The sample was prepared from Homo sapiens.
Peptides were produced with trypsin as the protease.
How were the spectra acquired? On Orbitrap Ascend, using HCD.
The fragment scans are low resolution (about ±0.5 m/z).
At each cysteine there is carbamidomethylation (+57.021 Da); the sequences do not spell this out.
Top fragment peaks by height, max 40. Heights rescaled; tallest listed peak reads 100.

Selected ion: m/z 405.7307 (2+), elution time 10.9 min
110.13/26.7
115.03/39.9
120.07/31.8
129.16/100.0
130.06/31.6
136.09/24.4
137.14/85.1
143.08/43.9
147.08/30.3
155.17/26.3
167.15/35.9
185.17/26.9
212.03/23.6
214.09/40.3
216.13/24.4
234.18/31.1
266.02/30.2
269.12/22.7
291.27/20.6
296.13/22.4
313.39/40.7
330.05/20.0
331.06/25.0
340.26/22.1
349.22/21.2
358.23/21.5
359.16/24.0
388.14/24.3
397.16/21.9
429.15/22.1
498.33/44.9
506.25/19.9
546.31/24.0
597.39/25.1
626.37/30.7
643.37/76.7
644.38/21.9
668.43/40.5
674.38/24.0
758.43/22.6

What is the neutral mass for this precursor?
Take the m/z, subtract 1.00728, multiply what remains by 2, and you get 809.447 Da.

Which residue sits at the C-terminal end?
K, lysine.

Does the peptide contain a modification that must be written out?
Yes, it carries a heavy SILAC label on K9.

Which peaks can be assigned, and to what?
155.17,y1
269.12,y2
340.26,y3
498.33,y5
597.39,y6
668.43,y7
143.08,b2
214.09,b3
137.14,y1-H2O
115.03,a2

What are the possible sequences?
1. AAAVGTANK(+8) (0.99)

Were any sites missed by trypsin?
No missed sites.

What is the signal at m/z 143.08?
m/z 143.08 = b2; the first 2 residues (AA), charge 1+.

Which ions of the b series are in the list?
b2 and b3.